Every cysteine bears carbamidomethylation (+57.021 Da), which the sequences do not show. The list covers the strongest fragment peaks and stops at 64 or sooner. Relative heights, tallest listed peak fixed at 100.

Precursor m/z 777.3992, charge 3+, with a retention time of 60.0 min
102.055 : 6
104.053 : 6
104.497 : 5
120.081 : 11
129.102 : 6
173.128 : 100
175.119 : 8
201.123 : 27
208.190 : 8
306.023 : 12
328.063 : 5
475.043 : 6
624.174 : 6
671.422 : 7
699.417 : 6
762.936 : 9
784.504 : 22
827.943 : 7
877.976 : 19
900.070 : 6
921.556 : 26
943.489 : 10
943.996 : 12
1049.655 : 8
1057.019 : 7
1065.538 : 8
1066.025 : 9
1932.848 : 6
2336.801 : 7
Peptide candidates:
- SIEDMTEEAFQKHIQALAIR (90%)
PTMs: none
Formula: C101H164N28O33S
Monoisotopic mass: 2329.1736 Da
Error: +0.9 ppm
Intensity explained: 76%
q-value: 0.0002
Species: Homo sapiens
Matched peaks: 175.119 (y_1), 671.422 (y_6), 784.504 (y_7), 921.556 (y_8), 1049.655 (y_9), 762.936 (y_13++), 877.976 (y_15++), 943.489 (y_16++), 1065.538 (y_18++), 201.123 (b_2), 1057.019 (y_18-NH3++), 173.128 (a_2), 102.055 (Imm-E), 104.053 (Imm-M), 120.081 (Imm-F), 943.996 (y_16++ isotope)

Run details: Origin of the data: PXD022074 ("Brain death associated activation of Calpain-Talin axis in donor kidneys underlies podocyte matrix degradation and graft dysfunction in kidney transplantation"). Sample origin: Homo sapiens. Sample details: run type: fraction series; material: kidney cortex biopsy, pooled; fraction: gel slice 07. The protein sample was treated with trypsin for digestion. Mass spectrometer used: Q Exactive HF.